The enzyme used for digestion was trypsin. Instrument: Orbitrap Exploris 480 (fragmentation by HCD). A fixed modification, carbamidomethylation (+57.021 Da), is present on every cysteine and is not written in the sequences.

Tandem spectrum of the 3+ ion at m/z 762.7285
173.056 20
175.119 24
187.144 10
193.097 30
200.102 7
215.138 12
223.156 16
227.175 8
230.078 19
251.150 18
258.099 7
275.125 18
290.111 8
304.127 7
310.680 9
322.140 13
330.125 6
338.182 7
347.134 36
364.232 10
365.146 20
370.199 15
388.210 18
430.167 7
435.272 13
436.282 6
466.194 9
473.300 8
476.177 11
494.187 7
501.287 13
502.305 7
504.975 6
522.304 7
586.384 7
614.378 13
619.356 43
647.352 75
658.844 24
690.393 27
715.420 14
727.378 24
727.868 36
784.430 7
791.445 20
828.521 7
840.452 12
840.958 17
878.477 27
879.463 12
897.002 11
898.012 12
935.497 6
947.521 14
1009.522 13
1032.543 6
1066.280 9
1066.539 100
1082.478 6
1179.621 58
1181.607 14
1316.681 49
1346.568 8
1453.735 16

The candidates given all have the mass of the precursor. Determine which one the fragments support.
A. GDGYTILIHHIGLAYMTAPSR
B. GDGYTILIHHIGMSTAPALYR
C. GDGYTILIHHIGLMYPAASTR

Option B, GDGYTILIHHIGMSTAPALYR.

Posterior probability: 99%
Fragment annotation:
mz,ion
173.06,b2
175.12,y1
187.14,internal-TI-CO
215.14,internal-TI
223.16,internal-IH-CO
227.18,internal-IL
230.08,b3
251.15,internal-IH
275.13,internal-HH
304.13,internal-GYT-H2O
322.14,internal-GYT
338.18,y2
388.21,internal-IHH
466.19,a5
476.18,b5-H2O
494.19,b5
522.30,y4
619.36,y5
658.84,y12²⁺
690.39,y6
727.38,y13²⁺
791.45,y7
840.45,y15²⁺
840.96,y15²⁺ isotope
878.48,y8
897.00,y16²⁺
947.52,y17²⁺
1009.52,y9
1066.54,y10
1179.62,y11
1316.68,y12
1453.74,y13